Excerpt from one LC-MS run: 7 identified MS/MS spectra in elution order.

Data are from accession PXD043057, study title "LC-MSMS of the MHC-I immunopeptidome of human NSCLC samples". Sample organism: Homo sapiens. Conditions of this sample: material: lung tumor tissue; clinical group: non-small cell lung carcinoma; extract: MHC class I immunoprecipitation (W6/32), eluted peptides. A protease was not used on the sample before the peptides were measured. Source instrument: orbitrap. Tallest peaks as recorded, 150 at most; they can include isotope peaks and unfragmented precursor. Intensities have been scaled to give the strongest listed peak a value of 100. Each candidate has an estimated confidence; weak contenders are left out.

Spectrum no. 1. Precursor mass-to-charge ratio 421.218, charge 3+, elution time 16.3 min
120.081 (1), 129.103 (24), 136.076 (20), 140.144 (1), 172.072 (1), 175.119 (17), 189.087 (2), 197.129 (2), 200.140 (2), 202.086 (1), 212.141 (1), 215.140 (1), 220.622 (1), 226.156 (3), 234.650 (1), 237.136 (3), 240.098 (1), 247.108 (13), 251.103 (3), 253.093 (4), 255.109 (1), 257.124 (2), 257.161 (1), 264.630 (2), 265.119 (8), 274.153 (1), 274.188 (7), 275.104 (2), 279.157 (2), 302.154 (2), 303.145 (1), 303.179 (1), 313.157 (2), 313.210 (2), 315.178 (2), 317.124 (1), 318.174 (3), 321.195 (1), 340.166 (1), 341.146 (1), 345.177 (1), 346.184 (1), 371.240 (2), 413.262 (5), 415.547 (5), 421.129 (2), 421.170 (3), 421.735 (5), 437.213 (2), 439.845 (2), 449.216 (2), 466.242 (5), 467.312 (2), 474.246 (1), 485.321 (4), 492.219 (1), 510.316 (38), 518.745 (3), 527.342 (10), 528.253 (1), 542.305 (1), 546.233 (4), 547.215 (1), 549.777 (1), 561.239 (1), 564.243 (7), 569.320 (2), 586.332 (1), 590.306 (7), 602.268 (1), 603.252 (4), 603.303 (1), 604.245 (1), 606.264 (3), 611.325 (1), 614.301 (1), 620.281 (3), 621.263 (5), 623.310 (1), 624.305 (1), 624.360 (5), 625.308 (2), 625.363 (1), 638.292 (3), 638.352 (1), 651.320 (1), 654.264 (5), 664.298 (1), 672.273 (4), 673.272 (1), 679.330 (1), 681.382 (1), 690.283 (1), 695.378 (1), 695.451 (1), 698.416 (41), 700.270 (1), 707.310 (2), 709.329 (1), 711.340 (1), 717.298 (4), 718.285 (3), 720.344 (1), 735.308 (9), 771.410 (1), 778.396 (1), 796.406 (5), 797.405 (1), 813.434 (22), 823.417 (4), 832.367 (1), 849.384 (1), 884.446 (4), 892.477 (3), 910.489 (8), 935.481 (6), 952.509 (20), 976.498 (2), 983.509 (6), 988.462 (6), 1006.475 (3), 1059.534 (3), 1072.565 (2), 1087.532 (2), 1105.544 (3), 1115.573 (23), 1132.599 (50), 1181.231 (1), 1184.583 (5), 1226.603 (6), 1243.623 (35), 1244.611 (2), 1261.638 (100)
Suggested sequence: EYRDGNPRVR
Estimated probability: 99%
Runners-up: none in contention
PTMs: none
Explained intensity: 57%
Interpreted peaks: 175.12 y(1) +R; 274.19 y(2) +V; 527.34 y(4) +PR; 321.20 y(5)^2 +N; 813.43 y(7) +DG; 1132.60 y(9) +YR; 449.22 b(3) +EYR; 564.24 b(4) +D; 621.26 b(5) +G; 735.31 b(6) +N; 832.37 b(7) +P; 988.46 b(8) +R; 1087.53 b(9) +V; 257.16 y(2)-NH3; 413.26 y(3)-NH3; 510.32 y(4)-NH3; 624.36 y(5)-NH3; 681.38 y(6)-NH3; 796.41 y(7)-NH3; 952.51 y(8)-NH3; 1115.57 y(9)-NH3; 275.10 b(2)-H2O; 546.23 b(4)-H2O; 547.22 b(4)-NH3; 603.25 b(5)-H2O; 717.30 b(6)-H2O; 718.29 b(6)-NH3; 265.12 a(2); 707.31 a(6); 1059.53 a(9); 415.55 prec-NH3^3; 1261.64 prec; 172.07 internal GN; 492.22 internal YRDG; 136.08 Y immonium; 625.36 y(5)-NH3 13C; 797.41 y(7)-NH3 13C

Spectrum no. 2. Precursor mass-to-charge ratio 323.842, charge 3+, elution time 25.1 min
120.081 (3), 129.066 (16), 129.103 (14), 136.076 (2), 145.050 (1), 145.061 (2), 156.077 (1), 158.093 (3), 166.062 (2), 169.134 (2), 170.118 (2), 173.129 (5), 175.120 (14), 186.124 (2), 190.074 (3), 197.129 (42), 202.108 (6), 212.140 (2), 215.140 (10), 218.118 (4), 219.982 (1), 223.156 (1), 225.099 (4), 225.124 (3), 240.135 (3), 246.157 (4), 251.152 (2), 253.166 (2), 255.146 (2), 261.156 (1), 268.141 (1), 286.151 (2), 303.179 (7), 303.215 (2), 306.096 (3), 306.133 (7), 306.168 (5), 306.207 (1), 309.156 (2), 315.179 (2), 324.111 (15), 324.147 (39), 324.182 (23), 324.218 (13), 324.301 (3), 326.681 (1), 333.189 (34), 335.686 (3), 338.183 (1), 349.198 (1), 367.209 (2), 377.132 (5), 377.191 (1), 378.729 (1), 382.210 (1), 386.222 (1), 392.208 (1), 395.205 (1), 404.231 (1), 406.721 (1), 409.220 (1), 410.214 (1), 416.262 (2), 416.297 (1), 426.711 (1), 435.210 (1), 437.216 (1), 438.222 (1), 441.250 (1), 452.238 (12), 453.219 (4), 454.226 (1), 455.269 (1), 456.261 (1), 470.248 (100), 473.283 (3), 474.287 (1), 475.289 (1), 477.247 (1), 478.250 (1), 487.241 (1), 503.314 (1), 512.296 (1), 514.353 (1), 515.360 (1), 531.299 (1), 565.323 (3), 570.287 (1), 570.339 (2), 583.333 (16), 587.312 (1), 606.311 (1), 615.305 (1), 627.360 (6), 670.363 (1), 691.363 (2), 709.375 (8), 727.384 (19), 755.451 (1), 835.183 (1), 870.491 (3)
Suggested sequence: EIGSIHSAR
Estimated probability: 99%
Runners-up: none in contention
PTMs: none
Explained intensity: 46%
Interpreted peaks: 175.12 y(1) +R; 246.16 y(2) +A; 333.19 y(3) +S; 470.25 y(4) +H; 583.33 y(5) +I; 670.36 y(6) +S; 335.69 y(6)^2; 727.38 y(7) +G; 158.09 y(1)-NH3; 315.18 y(3)-H2O; 452.24 y(4)-H2O; 453.22 y(4)-NH3; 565.32 y(5)-H2O; 326.68 y(6)-H2O^2; 709.38 y(7)-H2O; 225.12 b(2)-H2O; 215.14 a(2); 145.06 internal GS; 223.16 internal IH-CO; 225.10 internal HS; 251.15 internal IH; 338.18 internal SIH; 395.21 internal GSIH; 409.22 internal IHSA; 454.23 y(4)-NH3 13C

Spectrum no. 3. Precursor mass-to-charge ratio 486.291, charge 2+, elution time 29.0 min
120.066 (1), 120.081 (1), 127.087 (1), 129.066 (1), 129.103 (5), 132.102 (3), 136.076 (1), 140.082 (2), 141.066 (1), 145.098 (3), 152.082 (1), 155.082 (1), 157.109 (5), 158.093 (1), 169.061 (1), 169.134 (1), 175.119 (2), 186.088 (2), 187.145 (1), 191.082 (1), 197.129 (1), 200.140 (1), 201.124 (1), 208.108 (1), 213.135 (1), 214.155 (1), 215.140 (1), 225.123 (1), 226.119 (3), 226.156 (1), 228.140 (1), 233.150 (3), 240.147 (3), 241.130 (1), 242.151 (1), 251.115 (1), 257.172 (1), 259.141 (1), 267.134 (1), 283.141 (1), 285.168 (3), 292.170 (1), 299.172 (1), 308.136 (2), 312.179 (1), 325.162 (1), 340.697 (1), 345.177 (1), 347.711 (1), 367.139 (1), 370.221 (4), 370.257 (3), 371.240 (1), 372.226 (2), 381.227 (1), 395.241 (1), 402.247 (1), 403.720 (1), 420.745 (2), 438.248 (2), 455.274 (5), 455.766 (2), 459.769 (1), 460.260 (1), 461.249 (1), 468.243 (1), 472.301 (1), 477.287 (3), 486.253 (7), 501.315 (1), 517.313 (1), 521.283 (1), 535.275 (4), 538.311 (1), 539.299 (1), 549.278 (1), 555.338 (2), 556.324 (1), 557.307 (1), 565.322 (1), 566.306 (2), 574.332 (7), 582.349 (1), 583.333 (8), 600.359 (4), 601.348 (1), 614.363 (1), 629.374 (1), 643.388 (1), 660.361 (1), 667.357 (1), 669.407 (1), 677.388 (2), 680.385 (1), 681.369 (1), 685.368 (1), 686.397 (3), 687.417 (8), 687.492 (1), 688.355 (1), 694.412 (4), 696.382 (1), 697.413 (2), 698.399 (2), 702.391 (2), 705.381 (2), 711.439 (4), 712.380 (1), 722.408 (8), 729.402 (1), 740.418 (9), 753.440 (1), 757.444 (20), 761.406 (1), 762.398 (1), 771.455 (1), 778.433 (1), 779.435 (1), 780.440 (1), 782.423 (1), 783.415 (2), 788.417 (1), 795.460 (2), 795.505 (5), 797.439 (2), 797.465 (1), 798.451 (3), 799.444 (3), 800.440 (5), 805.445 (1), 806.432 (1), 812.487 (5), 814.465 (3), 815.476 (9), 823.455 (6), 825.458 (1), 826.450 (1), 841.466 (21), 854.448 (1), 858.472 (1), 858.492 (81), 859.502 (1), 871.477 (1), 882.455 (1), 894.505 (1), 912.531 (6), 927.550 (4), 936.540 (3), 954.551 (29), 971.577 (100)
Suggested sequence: RQIGQRTI
Estimated probability: 99%
Runners-up: none in contention
PTMs: none
Explained intensity: 38%
Interpreted peaks: 132.10 y(1) +I; 233.15 y(2) +T; 517.31 y(4) +QR; 574.33 y(5) +G; 687.42 y(6) +I; 815.48 y(7) +Q; 285.17 b(2) +RQ; 455.27 b(4) +IG; 228.14 b(4)^2; 583.33 b(5) +Q; 292.17 b(5)^2; 370.22 b(6)^2 +R; 420.75 b(7)^2 +T; 215.14 y(2)-H2O; 371.24 y(3)-H2O; 372.23 y(3)-NH3; 556.32 y(5)-H2O; 557.31 y(5)-NH3; 669.41 y(6)-H2O; 797.47 y(7)-H2O; 798.45 y(7)-NH3; 381.23 b(3)-NH3; 438.25 b(4)-NH3; 565.32 b(5)-H2O; 566.31 b(5)-NH3; 722.41 b(6)-NH3; 823.46 b(7)-NH3; 257.17 a(2); 370.26 a(3); 555.34 a(5); 477.29 prec-H2O^2; 971.58 prec

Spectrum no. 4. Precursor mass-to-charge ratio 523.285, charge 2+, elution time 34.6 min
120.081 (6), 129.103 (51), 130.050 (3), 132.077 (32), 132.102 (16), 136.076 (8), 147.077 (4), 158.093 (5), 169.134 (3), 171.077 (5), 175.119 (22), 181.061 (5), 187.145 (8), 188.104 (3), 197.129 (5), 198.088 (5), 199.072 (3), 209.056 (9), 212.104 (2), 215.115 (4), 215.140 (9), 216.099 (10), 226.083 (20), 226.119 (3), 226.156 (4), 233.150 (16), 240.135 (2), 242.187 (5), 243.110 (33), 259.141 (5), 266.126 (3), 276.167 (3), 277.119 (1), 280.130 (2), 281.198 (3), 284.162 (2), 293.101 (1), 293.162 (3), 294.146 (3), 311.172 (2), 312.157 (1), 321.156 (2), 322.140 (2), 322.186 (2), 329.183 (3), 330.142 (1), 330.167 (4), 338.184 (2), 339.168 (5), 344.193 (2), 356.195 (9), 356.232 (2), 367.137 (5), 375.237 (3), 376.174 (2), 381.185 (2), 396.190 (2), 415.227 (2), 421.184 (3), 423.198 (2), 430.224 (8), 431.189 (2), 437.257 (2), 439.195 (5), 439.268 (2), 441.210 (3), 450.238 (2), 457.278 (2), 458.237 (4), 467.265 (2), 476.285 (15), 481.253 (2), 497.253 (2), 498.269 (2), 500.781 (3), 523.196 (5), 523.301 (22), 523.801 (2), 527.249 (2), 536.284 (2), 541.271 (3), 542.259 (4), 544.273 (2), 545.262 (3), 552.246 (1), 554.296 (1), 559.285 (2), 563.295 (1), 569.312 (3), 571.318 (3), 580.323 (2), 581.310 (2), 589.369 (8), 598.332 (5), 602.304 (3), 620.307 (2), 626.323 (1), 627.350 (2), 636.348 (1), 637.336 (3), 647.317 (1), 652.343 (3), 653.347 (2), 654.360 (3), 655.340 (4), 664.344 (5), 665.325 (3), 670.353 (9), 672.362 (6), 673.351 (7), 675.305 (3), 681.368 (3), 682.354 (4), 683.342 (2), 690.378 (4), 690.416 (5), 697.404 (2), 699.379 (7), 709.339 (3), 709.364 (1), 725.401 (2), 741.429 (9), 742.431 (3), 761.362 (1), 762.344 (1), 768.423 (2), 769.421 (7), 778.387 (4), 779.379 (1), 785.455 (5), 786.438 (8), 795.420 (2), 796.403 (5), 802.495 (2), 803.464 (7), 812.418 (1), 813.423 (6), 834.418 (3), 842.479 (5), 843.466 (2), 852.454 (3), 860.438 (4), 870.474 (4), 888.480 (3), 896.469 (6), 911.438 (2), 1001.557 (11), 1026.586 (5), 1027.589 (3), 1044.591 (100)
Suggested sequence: NQLKNTNTI
Estimated probability: 99%
Runners-up: none in contention
PTMs: none
Explained intensity: 26%
Interpreted peaks: 132.10 y(1) +I; 233.15 y(2) +T; 690.38 y(6); 803.46 y(7) +L; 243.11 b(2) +NQ; 356.20 b(3) +L; 598.33 b(5) +KN; 699.38 b(6) +T; 813.42 b(7) +N; 215.14 y(2)-H2O; 329.18 y(3)-H2O; 330.17 y(3)-NH3; 544.27 y(5)-H2O; 545.26 y(5)-NH3; 673.35 y(6)-NH3; 785.46 y(7)-H2O; 786.44 y(7)-NH3; 226.08 b(2)-NH3; 338.18 b(3)-H2O; 339.17 b(3)-NH3; 467.27 b(4)-NH3; 580.32 b(5)-H2O; 581.31 b(5)-NH3; 681.37 b(6)-H2O; 682.35 b(6)-NH3; 795.42 b(7)-H2O; 796.40 b(7)-NH3; 896.47 b(8)-H2O; 215.12 a(2); 330.14 internal NTN; 344.19 internal KNT; 356.23 internal LKN; 431.19 internal NTNT; 457.28 internal LKNT; 458.24 internal KNTN

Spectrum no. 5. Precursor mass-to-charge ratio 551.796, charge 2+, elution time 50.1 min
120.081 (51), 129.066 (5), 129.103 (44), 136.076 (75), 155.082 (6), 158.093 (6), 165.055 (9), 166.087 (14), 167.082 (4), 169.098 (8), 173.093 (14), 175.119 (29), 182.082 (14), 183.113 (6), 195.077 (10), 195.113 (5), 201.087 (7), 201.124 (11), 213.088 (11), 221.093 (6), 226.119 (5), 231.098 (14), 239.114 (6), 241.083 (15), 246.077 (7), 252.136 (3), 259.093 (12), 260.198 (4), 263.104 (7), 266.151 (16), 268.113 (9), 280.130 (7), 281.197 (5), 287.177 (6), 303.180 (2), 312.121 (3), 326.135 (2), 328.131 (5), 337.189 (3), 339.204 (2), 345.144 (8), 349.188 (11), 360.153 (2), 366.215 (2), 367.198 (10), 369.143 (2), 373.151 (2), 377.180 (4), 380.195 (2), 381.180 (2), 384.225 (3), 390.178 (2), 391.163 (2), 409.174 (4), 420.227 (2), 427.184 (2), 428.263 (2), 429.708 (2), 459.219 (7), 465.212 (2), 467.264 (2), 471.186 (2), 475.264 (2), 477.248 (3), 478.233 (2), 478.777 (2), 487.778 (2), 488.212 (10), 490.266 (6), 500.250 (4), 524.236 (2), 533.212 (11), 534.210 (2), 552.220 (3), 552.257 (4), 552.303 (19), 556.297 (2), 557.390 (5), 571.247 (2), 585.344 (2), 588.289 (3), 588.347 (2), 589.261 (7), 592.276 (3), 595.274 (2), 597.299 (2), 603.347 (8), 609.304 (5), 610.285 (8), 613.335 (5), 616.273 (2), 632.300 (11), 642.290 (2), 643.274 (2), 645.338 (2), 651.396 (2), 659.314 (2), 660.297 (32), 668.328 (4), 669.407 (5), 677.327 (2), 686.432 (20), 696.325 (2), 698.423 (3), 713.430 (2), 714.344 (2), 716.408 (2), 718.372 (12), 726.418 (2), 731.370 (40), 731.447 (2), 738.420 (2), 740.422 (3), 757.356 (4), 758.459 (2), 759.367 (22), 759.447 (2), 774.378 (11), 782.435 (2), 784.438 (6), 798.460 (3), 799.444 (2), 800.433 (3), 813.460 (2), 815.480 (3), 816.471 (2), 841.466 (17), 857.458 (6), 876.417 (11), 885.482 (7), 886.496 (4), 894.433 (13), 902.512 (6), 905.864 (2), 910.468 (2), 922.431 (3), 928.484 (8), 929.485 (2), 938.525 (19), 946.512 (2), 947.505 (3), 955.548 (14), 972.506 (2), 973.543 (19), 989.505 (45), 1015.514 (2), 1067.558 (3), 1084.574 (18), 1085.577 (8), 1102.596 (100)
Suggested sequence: EVRDLISDR
Estimated probability: 85%
Runners-up: none in contention
PTMs: none
Explained intensity: 20%
Interpreted peaks: 175.12 y(1) +R; 377.18 y(3) +SD; 490.27 y(4) +I; 603.35 y(5) +L; 718.37 y(6) +D; 973.54 y(8) +VR; 500.25 b(4); 613.34 b(5) +L; 726.42 b(6) +I; 813.46 b(7) +S; 928.48 b(8) +D; 158.09 y(1)-NH3; 360.15 y(3)-NH3; 585.34 y(5)-H2O; 857.46 y(7)-NH3; 955.55 y(8)-H2O; 910.47 b(8)-H2O; 201.12 a(2); 698.42 a(6); 1102.60 prec; 929.49 b(8) 13C

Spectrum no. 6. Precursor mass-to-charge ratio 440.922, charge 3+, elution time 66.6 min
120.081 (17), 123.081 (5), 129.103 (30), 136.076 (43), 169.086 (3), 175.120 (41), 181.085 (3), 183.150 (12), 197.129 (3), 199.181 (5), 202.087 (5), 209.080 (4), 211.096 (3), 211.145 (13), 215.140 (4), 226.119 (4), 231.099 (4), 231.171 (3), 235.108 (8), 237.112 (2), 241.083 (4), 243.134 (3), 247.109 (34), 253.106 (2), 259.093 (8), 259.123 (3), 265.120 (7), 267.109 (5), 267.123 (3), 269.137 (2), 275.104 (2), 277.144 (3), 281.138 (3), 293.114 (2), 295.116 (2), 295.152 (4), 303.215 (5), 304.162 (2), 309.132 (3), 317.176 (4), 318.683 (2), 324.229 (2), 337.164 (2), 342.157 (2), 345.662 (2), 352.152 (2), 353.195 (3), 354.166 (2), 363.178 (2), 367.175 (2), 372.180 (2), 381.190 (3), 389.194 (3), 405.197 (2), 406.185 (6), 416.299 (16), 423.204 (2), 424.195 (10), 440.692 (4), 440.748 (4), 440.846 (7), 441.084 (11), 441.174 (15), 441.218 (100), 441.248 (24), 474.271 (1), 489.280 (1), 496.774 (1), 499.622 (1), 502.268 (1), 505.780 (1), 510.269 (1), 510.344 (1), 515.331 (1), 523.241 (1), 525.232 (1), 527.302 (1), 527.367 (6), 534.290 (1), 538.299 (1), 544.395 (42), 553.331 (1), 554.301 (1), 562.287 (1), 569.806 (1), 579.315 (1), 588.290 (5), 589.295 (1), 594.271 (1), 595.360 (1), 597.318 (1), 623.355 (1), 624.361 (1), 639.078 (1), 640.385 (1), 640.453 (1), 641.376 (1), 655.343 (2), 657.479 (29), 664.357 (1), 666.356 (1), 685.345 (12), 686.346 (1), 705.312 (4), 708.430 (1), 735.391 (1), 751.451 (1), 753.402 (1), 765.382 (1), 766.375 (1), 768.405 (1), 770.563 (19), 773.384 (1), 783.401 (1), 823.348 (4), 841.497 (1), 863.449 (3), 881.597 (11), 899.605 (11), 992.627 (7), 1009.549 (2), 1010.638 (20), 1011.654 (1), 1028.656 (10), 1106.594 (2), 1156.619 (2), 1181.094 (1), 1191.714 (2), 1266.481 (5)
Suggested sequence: EYEELIKLKR
Estimated probability: 99%
Runners-up: none in contention
PTMs: none
Explained intensity: 39%
Interpreted peaks: 175.12 y(1) +R; 303.22 y(2) +K; 416.30 y(3) +L; 544.40 y(4) +K; 657.48 y(5) +I; 770.56 y(6) +L; 899.61 y(7) +E; 1028.66 y(8) +E; 1191.71 y(9) +Y; 293.11 b(2) +EY; 527.37 y(4)-NH3; 640.45 y(5)-NH3; 881.60 y(7)-H2O; 1010.64 y(8)-H2O; 275.10 b(2)-H2O; 265.12 a(2); 215.14 internal EL-CO; 231.10 internal EE-CO; 241.08 internal EE-H2O; 243.13 internal EL; 259.09 internal EE; 354.17 internal EEL-H2O; 372.18 internal EEL; 136.08 Y immonium

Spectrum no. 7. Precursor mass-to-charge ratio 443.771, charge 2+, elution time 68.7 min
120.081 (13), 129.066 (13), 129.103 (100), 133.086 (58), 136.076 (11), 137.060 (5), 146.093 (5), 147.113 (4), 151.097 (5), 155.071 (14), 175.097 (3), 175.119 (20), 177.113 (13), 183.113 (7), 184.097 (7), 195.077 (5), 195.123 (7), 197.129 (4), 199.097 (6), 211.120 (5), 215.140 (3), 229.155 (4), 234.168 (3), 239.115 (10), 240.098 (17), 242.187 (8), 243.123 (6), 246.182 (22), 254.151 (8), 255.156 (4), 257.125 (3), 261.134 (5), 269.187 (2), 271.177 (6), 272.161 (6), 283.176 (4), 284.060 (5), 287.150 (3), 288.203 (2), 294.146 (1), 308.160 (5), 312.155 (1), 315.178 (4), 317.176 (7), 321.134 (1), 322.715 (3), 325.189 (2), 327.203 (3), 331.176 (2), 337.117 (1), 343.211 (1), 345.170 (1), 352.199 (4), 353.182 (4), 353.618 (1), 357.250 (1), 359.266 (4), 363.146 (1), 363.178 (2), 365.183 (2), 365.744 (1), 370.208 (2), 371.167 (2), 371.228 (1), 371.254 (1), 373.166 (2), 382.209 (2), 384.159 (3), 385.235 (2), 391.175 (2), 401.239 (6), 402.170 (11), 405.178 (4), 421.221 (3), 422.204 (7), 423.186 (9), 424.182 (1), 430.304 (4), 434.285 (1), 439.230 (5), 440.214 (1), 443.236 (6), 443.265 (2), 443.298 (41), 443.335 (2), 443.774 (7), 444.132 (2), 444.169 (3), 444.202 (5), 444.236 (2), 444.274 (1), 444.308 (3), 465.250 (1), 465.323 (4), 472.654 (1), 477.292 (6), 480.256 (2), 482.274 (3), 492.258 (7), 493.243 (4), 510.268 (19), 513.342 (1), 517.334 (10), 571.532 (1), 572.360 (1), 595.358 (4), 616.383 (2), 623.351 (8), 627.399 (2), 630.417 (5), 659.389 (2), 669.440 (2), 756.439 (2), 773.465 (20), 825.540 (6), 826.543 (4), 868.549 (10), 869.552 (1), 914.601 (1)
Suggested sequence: QQLSALKV
Estimated probability: 99%
Runners-up: none in contention
PTMs: none
Explained intensity: 18%
Interpreted peaks: 246.18 y(2) +KV; 359.27 y(3) +L; 430.30 y(4) +A; 517.33 y(5) +S; 630.42 y(6) +L; 257.13 b(2) +QQ; 370.21 b(3) +L; 385.24 b(7)^2; 229.16 y(2)-NH3; 371.23 y(7)-NH3^2; 239.12 b(2)-H2O; 240.10 b(2)-NH3; 352.20 b(3)-H2O; 353.18 b(3)-NH3; 439.23 b(4)-H2O; 440.21 b(4)-NH3; 510.27 b(5)-H2O; 623.35 b(6)-H2O; 443.77 prec^2